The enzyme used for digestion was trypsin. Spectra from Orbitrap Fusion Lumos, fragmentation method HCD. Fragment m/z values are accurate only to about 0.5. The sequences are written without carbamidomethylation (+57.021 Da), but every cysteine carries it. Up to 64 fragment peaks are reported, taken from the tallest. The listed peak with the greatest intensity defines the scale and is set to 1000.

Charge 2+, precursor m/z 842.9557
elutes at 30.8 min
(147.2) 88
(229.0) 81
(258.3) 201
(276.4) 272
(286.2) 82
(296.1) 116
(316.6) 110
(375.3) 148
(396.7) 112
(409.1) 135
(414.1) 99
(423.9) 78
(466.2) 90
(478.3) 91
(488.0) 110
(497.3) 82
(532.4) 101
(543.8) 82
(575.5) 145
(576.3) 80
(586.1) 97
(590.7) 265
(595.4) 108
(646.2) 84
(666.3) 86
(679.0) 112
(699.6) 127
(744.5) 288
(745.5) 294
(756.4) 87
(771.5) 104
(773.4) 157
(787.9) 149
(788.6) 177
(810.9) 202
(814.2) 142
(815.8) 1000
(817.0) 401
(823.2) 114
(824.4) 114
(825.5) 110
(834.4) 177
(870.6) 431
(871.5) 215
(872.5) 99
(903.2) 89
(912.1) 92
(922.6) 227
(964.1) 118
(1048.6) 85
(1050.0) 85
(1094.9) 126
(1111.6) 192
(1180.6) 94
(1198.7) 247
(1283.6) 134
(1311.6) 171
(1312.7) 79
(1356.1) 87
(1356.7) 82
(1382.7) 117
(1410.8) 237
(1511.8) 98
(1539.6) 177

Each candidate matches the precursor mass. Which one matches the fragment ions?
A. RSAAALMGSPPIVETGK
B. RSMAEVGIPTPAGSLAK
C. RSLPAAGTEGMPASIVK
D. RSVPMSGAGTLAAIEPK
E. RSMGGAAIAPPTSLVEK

Answer: E, RSMGGAAIAPPTSLVEK. In terms of matched b and y ions, the counts are 2 for A, 5 for B, 3 for C, 2 for D and 10 for E.

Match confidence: 99%
Assignments: 815.8 b9, 870.6 y8, 744.5 b8, 276.4 y2, 871.5 y8 isotope, 258.3 y2-H2O, 834.4 precursor-H2O++, 773.4 y7, 375.3 b3 or y3, 575.5 y5, 532.4 a6, 1511.8 y16-NH3, 1180.6 b13-NH3, 147.2 y1